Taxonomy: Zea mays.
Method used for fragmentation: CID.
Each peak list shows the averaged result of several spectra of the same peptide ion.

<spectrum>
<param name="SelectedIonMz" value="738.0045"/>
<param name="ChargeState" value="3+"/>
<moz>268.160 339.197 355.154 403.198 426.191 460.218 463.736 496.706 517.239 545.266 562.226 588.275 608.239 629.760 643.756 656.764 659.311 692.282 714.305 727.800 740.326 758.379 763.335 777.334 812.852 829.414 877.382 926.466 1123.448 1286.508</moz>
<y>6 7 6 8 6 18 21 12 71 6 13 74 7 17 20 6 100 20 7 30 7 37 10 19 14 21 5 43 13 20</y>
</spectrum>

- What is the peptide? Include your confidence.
  * APDAAWQHDMYPAVAAGGGGGGR (very strong)

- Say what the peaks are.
  y5 403.198, y6 460.218, y7 517.239, y8 588.275, y9 659.311, y10 758.379, y11 829.414, y12 926.466, y12^2+ 463.736, y13^2+ 545.266, y22^3+ 714.305, b4 355.154, b5 426.191, b7 740.326, b8 877.382, b9^2+ 496.706, b10 1123.448, b10^2+ 562.226, b11 1286.508, b11^2+ 643.756, b12^2+ 692.282, b13^2+ 727.800, b14^2+ 777.334, b15^2+ 812.852, PAV internal 268.160, PAVA internal 339.197